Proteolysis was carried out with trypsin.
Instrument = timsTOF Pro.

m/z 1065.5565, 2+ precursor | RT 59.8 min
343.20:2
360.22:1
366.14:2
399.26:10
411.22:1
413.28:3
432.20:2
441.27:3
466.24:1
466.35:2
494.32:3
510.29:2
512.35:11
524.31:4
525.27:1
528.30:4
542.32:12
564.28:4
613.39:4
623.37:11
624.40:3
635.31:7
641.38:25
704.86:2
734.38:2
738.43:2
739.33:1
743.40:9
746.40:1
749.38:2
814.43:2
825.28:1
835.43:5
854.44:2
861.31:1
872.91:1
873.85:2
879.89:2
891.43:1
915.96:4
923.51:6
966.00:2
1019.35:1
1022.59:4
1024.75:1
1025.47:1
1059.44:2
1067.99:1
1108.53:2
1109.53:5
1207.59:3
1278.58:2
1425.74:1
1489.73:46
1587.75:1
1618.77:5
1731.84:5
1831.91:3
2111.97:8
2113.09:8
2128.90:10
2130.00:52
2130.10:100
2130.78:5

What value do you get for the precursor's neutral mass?
2129.098 Da, from (m/z − 1.00728) × 2.

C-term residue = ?
Lysine, K.

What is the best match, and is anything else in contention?
#1 VTVVIEPGQVDGTTVANGM[Oxidation]VK	0.99

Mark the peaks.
[(399.26, "b4"), (441.27, "internal VVIE"), (494.32, "b5-H2O"), (512.35, "b5"), (564.28, "y5"), (623.37, "b6-H2O"), (635.31, "y6"), (641.38, "b6"), (734.38, "y7"), (738.43, "b7"), (835.43, "y8"), (915.96, "y18++"), (923.51, "b9"), (1022.59, "b10"), (1108.53, "y11"), (1207.59, "y12"), (1489.73, "y15"), (1618.77, "y16"), (1731.84, "y17"), (2130.10, "prec")]

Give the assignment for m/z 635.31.
At m/z 635.31: y6, corresponding to the last 6 residues (ANGMVK), charge 1+.

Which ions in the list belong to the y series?
y5, y6, y7, y8, y11, y12, y15, y16, y17 and y18.